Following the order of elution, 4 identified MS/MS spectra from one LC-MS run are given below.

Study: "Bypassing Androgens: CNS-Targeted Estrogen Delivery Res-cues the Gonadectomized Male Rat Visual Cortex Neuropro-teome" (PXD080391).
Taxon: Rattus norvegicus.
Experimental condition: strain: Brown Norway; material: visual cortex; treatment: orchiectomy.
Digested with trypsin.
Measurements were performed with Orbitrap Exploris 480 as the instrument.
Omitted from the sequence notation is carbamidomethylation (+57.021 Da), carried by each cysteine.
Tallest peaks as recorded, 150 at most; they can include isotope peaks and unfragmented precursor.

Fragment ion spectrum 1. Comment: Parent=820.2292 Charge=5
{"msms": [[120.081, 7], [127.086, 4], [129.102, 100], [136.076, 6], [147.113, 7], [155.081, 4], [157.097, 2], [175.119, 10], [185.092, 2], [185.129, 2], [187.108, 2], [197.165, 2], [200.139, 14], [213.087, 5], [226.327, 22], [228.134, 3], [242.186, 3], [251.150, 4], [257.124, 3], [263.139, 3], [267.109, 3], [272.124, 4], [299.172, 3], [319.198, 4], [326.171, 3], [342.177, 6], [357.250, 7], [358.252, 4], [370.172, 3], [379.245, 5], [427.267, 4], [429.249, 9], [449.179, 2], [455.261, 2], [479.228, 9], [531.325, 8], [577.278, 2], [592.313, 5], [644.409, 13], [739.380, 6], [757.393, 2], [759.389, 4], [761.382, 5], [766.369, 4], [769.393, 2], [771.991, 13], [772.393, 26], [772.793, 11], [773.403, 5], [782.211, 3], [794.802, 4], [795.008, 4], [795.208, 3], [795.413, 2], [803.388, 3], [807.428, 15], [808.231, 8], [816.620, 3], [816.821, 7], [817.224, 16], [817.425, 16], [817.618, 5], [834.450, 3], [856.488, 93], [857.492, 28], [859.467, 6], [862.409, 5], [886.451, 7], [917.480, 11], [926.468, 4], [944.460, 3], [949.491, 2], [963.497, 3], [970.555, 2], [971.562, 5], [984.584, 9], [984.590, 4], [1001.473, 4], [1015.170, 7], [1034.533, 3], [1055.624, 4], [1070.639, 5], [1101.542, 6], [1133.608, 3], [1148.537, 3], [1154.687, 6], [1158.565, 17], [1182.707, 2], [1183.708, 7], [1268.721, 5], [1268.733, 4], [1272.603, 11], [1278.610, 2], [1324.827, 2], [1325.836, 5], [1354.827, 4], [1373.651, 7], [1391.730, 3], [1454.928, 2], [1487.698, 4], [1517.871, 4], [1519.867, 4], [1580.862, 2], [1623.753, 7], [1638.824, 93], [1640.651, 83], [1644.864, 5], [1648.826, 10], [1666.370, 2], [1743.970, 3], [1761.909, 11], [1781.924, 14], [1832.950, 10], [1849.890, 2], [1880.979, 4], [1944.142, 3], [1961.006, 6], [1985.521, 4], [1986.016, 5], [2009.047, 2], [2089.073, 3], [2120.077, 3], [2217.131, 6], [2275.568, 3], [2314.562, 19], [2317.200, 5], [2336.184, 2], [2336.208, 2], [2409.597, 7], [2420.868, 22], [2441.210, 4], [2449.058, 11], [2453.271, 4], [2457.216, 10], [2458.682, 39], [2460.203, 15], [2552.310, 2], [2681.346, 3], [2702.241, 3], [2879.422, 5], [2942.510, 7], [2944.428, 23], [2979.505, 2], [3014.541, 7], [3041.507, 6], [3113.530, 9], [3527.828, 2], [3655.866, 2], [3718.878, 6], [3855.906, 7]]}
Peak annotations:
m/z 175.12: y1 +R
m/z 531.33: y5
m/z 644.41: y6 +L
m/z 856.49: y8 +PD
m/z 984.58: y9 +K
m/z 1055.62: y10 +A
m/z 1154.69: y11 +V
m/z 1644.86: y15
m/z 1781.92: y16 +H
m/z 1880.98: y17 +V
m/z 2009.05: y18 +Q
m/z 2336.21: y21 +AQQ
m/z 1666.37: y29²⁺
m/z 3718.88: y32 +EEE
m/z 3855.91: y33 +H
m/z 771.99: y33⁵⁺
m/z 242.19: b2 +KI
m/z 379.25: b3 +H
m/z 127.09: b3³⁺
m/z 766.37: b6 +EEE
m/z 1391.73: b11
m/z 1648.83: b13 +EQ
m/z 1761.91: b14 +L
m/z 1832.95: b15 +A
m/z 1961.01: b16 +Q
m/z 2089.07: b17 +Q
m/z 2217.13: b18 +Q
m/z 2453.27: b20 +VH
m/z 2552.31: b21 +V
m/z 2681.35: b22 +E
m/z 3113.53: b26
m/z 1580.86: y15-CH4SO
m/z 2120.08: y19-NH3
m/z 2879.42: b24-CH4SO
m/z 807.43: prec-CH4SO⁵⁺
m/z 816.62: prec-H2O⁵⁺
m/z 816.82: prec-NH3⁵⁺
m/z 326.17: internal PDL
m/z 857.49: y8+i
Candidates, best first:
- KIHEEEVRELQEQLAQQQVHVEM[+15.9949]DVAKPDLTAALR: 0.99
Mods: oxidation on M23
Monoisotopic mass: 4096.1011 Da
Explained intensity: 27%
Backbone bonds with an ion: 21 of 34
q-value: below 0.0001
Protein's organism: Rattus norvegicus
Residues the ladder does not order: K1-I2, V7-Q11, E12-Q13, M23-D24, P28-D29, T31-L34
Likely co-fragmented peptide: GVQGIIVVNTEGIPIK (2+), giving y1 147.11, b2 157.10, b4 342.18, y3 357.25, b5 455.26, y9 970.56, y11 1182.71

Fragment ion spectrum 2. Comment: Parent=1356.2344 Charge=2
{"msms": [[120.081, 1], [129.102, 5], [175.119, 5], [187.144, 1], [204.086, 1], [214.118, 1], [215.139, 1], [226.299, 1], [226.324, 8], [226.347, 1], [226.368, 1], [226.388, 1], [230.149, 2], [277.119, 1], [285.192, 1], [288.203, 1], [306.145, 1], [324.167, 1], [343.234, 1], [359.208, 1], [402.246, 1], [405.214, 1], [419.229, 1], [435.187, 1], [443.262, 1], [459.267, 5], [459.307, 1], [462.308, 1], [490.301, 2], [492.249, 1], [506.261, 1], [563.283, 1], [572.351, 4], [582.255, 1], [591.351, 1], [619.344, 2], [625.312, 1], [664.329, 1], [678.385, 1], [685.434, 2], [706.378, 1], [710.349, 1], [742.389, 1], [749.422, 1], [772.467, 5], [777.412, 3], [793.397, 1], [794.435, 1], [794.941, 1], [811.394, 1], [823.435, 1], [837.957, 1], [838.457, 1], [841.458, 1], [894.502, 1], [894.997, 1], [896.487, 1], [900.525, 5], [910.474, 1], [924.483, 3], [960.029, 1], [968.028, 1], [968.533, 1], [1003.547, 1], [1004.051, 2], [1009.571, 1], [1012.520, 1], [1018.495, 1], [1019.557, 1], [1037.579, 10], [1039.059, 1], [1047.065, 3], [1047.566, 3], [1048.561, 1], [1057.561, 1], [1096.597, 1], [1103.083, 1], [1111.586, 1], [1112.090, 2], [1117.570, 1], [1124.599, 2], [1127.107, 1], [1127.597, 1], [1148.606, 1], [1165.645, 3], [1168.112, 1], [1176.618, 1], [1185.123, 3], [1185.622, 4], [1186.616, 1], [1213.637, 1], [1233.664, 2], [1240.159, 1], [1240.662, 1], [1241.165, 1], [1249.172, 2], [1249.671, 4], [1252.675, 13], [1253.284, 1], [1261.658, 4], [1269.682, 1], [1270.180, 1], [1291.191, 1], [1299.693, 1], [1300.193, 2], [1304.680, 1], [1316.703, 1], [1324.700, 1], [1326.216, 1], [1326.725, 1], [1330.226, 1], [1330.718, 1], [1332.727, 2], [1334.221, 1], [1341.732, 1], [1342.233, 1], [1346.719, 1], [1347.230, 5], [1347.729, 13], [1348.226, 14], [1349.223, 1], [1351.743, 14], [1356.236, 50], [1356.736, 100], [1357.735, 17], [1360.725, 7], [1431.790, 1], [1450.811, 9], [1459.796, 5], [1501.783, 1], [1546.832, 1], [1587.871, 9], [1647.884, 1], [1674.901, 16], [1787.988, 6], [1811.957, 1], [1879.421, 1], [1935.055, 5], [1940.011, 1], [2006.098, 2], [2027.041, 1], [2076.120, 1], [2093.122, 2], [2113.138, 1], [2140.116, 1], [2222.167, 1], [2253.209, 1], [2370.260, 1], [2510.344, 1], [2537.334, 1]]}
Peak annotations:
m/z 175.12: y1 +R
m/z 288.20: y2 +I
m/z 402.25: y3 +N
m/z 459.27: y4 +G
m/z 572.35: y5 +L
m/z 685.43: y6 +L
m/z 772.47: y7 +S
m/z 900.53: y8 +Q
m/z 1165.65: y10 +QH
m/z 1252.68: y11 +S
m/z 1351.74: y12 +V
m/z 1450.81: y13 +V
m/z 1587.87: y14 +H
m/z 794.44: y14²⁺
m/z 1787.99: y16 +LS
m/z 894.50: y16²⁺
m/z 1935.06: y17 +F
m/z 968.03: y17²⁺
m/z 2006.10: y18 +A
m/z 1003.55: y18²⁺
m/z 2093.12: y19 +S
m/z 1047.07: y19²⁺
m/z 2222.17: y20 +E
m/z 1111.59: y20²⁺
m/z 1185.12: y21²⁺ +F
m/z 1249.17: y22²⁺ +K
m/z 1299.69: y23²⁺ +T
m/z 215.14: b2 +IT
m/z 343.23: b3 +K
m/z 490.30: b4 +F
m/z 619.34: b5 +E
m/z 706.38: b6 +S
m/z 777.41: b7 +A
m/z 924.48: b8 +F
m/z 1124.60: b10 +LS
m/z 1261.66: b11 +H
m/z 1360.73: b12 +V
m/z 1459.80: b13 +V
m/z 1546.83: b14 +S
m/z 1811.96: b16 +QH
m/z 1940.01: b17 +Q
m/z 2027.04: b18 +S
m/z 2140.12: b19 +L
m/z 2253.21: b20 +L
m/z 1127.11: b20²⁺
m/z 2537.33: b23 +GNI
m/z 1103.08: y20-NH3²⁺
m/z 1176.62: y21-NH3²⁺
m/z 1240.16: y22-H2O²⁺
m/z 1291.19: y23-NH3²⁺
m/z 1019.56: b9-H2O
m/z 187.14: a2
m/z 462.31: a4
m/z 591.35: a5
m/z 678.39: a6
m/z 749.42: a7
m/z 896.49: a8
m/z 1096.60: a10
m/z 1233.66: a11
m/z 1332.73: a12
m/z 1431.79: a13
m/z 1347.23: prec-H2O²⁺
m/z 1347.73: prec-NH3²⁺
m/z 1356.24: prec²⁺
m/z 230.15: internal TK
m/z 277.12: internal FE
m/z 306.15: internal SAF
m/z 324.17: internal SHV
m/z 405.21: internal KFE
m/z 419.23: internal SAFL
m/z 435.19: internal FESA
m/z 492.25: internal KFES
m/z 506.26: internal TKFE
m/z 120.08: F immonium
m/z 794.94: y14²⁺+i
m/z 895.00: y16²⁺+i
m/z 968.53: y17²⁺+i
m/z 1004.05: y18²⁺+i
m/z 1047.57: y19²⁺+i
m/z 1112.09: y20²⁺+i
m/z 1185.62: y21²⁺+i
m/z 1240.66: y22-H2O²⁺+i
m/z 1241.17: y22-H2O²⁺+2i
m/z 1249.67: y22²⁺+i
m/z 1300.19: y23²⁺+i
m/z 1348.23: prec-NH3²⁺+i
m/z 1356.74: prec²⁺+i
Candidates, best first:
- ITKFESAFLSHVVSQHQSLLGNIR: 0.99
Mods: none
Monoisotopic mass: 2710.4555 Da
Explained intensity: 80%
Backbone bonds with an ion: 21 of 23
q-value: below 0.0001
Residues the ladder does not order: L9-S10, Q15-H16

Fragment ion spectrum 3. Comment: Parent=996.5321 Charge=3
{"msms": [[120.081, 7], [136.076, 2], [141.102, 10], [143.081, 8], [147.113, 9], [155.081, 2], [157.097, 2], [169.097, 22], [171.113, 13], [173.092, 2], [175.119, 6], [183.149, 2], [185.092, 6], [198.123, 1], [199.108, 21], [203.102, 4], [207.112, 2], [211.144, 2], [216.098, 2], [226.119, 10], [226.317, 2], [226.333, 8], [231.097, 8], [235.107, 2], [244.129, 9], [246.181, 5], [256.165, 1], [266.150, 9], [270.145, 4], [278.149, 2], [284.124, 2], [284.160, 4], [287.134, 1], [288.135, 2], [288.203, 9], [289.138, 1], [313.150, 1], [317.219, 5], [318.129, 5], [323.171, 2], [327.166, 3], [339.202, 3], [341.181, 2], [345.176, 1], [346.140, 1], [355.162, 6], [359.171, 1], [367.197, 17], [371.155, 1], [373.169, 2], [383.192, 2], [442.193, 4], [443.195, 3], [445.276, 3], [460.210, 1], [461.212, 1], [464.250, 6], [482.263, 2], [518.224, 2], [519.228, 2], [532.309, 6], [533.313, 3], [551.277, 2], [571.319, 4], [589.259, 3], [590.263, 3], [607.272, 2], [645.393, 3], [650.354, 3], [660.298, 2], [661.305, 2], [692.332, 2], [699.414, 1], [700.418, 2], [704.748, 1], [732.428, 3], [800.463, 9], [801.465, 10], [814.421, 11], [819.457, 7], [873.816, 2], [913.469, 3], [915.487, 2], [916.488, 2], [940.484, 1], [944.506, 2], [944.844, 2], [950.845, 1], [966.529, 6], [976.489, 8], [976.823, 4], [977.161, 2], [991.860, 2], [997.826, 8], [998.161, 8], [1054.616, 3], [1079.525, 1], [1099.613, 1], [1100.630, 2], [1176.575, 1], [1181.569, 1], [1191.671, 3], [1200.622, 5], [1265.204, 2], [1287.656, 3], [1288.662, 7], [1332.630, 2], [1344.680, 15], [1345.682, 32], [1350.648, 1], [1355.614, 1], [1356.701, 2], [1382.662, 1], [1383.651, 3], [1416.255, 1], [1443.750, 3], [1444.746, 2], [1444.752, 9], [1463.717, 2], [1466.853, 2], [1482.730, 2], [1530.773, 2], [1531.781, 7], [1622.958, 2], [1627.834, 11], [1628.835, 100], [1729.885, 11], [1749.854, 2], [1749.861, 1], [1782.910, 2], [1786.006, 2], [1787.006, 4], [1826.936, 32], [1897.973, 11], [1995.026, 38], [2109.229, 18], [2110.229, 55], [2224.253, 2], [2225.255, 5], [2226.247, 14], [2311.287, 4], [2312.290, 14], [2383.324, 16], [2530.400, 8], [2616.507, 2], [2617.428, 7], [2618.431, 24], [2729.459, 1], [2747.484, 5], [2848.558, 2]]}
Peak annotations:
m/z 175.12: y1 +R
m/z 288.20: y2 +I
m/z 571.32: y5 +GPE
m/z 699.41: y6 +K
m/z 800.46: y7 +T
m/z 915.49: y8 +D
m/z 1099.61: y10 +AL
m/z 1054.62: y19²⁺
m/z 143.08: b2 +AA
m/z 244.13: b3 +T
m/z 373.17: b4 +E
m/z 607.27: b6 +SF
m/z 226.12: b3-H2O
m/z 355.16: b4-H2O
m/z 442.19: b5-H2O
m/z 589.26: b6-H2O
m/z 660.30: b7-H2O
m/z 1200.62: b23-NH3²⁺
m/z 345.18: a4
m/z 120.08: F immonium
m/z 136.08: Y immonium
Candidates, best first:
- AATESFASDPILYRPVAVALDTKGPEIR: 0.90
Mods: none
Monoisotopic mass: 2986.5764 Da
Explained intensity: 11%
Backbone bonds with an ion: 12 of 27
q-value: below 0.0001
Residues the ladder does not order: S5-F6, A7-D9, P10-V18, A19-L20, G24-E26

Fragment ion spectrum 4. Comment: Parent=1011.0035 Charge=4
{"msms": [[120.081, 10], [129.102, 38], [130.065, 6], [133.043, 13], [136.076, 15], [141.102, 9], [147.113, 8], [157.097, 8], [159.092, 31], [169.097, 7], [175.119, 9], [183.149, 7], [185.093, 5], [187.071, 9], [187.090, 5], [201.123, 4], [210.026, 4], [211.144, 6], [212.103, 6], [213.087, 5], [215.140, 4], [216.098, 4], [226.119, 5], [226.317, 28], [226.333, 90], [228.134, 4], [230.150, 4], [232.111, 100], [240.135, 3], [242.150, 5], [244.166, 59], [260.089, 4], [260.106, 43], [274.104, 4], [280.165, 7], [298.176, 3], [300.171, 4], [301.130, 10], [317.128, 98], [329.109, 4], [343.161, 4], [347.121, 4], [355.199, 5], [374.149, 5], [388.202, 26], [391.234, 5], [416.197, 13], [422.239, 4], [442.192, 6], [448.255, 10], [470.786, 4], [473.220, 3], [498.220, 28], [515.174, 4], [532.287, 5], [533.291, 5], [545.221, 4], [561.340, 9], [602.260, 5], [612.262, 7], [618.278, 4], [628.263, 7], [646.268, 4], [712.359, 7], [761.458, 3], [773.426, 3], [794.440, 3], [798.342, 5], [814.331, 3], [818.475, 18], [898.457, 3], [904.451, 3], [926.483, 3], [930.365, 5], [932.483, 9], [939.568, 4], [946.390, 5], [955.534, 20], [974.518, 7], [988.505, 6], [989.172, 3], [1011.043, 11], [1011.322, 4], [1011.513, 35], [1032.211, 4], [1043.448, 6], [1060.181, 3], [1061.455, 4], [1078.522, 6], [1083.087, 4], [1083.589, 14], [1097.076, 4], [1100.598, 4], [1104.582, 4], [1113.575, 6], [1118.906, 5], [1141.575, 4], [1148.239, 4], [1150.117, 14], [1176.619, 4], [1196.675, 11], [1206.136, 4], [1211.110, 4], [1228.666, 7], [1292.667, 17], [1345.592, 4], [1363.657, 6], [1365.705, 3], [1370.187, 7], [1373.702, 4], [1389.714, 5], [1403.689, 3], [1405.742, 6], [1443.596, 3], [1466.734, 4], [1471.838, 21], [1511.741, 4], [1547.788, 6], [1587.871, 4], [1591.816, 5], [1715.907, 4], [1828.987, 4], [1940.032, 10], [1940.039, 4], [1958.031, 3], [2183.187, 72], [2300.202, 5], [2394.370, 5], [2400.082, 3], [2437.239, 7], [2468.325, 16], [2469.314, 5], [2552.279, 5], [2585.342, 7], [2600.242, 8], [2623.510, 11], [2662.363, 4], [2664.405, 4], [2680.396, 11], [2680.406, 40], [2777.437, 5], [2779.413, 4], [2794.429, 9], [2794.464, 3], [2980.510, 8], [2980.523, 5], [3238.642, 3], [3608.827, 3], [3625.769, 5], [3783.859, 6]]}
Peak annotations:
m/z 147.11: y1 +K
m/z 244.17: y2 +P
m/z 391.23: y3 +F
m/z 448.26: y4 +G
m/z 561.34: y5 +L
m/z 761.46: y7 +SI
m/z 818.48: y8 +G
m/z 955.53: y9 +H
m/z 1083.59: y10 +Q
m/z 1196.68: y11 +L
m/z 1471.84: y13 +FK
m/z 1715.91: y15 +ED
m/z 1828.99: y16 +L
m/z 1958.03: y17 +E
m/z 2183.19: y19 +PK
m/z 2468.33: y22 +GID
m/z 2680.40: y24 +PD
m/z 2794.43: y25 +N
m/z 2980.52: y26 +W
m/z 3625.77: y33
m/z 260.11: b2 +CV
m/z 317.13: b3 +G
m/z 416.20: b4 +V
m/z 473.22: b5 +G
m/z 602.26: b6 +E
m/z 1061.46: b11
m/z 129.10: y1-H2O
m/z 1940.03: y17-H2O
m/z 1083.09: y19-H2O²⁺
m/z 2662.36: y24-H2O
m/z 2777.44: y25-NH3
m/z 930.37: b10-H2O
m/z 1043.45: b11-H2O
m/z 133.04: a1
m/z 232.11: a2
m/z 388.20: a4
m/z 157.10: internal VG
m/z 185.09: internal PD-CO
m/z 187.07: internal GE
m/z 201.12: internal SI
m/z 212.10: internal NP
m/z 213.09: internal PD
m/z 242.15: internal LQ
m/z 260.09: internal SDG
m/z 274.10: internal GES
m/z 300.17: internal IW
m/z 301.13: internal WN
m/z 343.16: internal GVGE
m/z 347.12: internal SDGS
m/z 355.20: internal PKE
m/z 498.22: internal PDGID
m/z 120.08: F immonium
m/z 159.09: W immonium
m/z 2469.31: y22+i
Candidates, best first:
- CVGVGESDGSIWNPDGIDPKELEDFKLQHGSILGFPK: 0.90
Mods: only the fixed ones
Monoisotopic mass: 4039.9626 Da
Explained intensity: 55%
Backbone bonds with an ion: 24 of 36
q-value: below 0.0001
Protein's organism: Rattus norvegicus
Residues the ladder does not order: C1-V2, S7-I11, P14-D15, G16-D18, P19-K20, E23-D24, F25-K26, S31-I32